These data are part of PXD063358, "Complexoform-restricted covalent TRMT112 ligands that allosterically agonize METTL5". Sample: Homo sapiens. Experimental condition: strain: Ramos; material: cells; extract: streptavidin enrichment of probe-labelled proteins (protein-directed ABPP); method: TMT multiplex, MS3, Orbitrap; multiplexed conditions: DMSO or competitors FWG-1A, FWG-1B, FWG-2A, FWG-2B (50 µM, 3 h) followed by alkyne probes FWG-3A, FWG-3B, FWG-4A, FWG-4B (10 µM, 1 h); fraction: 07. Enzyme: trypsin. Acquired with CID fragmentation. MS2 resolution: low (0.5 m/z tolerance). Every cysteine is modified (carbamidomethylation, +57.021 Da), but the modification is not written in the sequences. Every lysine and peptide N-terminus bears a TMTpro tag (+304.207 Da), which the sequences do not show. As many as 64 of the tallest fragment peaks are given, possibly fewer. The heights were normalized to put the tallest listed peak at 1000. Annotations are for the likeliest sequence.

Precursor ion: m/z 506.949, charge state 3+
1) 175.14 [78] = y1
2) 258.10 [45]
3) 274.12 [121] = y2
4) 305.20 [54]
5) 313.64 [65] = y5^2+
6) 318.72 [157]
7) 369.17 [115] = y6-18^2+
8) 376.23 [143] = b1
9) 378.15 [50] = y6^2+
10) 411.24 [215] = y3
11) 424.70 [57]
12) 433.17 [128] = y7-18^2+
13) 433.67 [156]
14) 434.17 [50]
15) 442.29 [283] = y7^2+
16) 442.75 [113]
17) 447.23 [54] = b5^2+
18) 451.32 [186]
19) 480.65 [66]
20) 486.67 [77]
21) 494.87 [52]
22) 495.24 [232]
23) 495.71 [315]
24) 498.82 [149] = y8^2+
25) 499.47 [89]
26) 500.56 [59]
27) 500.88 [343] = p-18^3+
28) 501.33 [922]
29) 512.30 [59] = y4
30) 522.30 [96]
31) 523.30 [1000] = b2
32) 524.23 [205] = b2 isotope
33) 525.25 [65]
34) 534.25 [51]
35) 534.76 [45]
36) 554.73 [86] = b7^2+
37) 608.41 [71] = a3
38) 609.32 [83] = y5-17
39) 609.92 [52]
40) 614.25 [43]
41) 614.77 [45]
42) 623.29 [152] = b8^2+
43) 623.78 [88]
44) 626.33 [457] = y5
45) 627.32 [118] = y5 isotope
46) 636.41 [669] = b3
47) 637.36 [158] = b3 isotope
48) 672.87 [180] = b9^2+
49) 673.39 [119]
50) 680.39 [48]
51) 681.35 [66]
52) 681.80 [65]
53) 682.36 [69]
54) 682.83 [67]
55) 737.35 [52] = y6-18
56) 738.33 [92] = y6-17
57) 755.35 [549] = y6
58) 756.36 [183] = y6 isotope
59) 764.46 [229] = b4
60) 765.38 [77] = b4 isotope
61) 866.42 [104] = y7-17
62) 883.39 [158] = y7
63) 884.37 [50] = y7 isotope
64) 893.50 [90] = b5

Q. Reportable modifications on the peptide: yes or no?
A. No modifications to list.

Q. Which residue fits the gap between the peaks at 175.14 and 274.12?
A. The spacing comes out at 98.98. That corresponds to valine (V), residue mass 99.07.

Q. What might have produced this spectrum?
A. AFLQENTHVR, confident, 99%

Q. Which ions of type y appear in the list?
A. y1, y2, y3, y4, y5, y6, y7 and y8.

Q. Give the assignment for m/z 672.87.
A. What appears at m/z 672.87 is b9^2+, namely the first 9 residues (AFLQENTHV), charge 2+.

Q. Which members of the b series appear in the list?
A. b1, b2, b3, b4, b5, b7, b8 and b9.